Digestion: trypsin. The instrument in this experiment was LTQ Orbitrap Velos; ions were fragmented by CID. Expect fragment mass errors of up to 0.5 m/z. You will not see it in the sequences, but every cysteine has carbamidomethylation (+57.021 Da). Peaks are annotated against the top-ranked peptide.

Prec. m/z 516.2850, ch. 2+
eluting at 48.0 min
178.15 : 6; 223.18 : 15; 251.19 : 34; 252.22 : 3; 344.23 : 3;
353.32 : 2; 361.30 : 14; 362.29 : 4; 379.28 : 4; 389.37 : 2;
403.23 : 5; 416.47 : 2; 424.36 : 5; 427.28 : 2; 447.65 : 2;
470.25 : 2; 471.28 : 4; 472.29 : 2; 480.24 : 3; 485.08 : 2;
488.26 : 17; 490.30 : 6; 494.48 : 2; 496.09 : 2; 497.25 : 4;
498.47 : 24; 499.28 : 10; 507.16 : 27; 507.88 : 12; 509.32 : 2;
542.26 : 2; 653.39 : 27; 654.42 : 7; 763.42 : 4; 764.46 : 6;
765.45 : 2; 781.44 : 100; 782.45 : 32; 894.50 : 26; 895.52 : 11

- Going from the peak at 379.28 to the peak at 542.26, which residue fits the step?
  Spacing 162.98 -> tyrosine (Y), residue mass 163.06.

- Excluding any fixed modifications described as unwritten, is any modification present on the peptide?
  No, none.

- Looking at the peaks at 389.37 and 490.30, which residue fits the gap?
  The two peaks differ by 100.93; this matches threonine (T), residue mass 101.05.

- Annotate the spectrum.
  y3 +LTR (389.37) | y4 +T (490.30) | y5 +Y (653.39) | y6 +Q (781.44) | y7 +L (894.50) | b2 +HL (251.19) | b3 +Q (379.28) | b4 +Y (542.26) | y6-H2O (763.42) | y6-NH3 (764.46) | b3-H2O (361.30) | a2 (223.18) | precursor-H2O^2 (507.16) | y5 iso1 (654.42) | y6-NH3 iso1 (765.45) | y6 iso1 (782.45) | y7 iso1 (895.52)

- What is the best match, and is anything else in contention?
  1. HLQYTLTR: 0.99

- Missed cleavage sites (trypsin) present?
  Zero missed sites.

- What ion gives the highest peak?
  It is y6 at m/z 781.44: the last 6 residues (QYTLTR), charge 1+.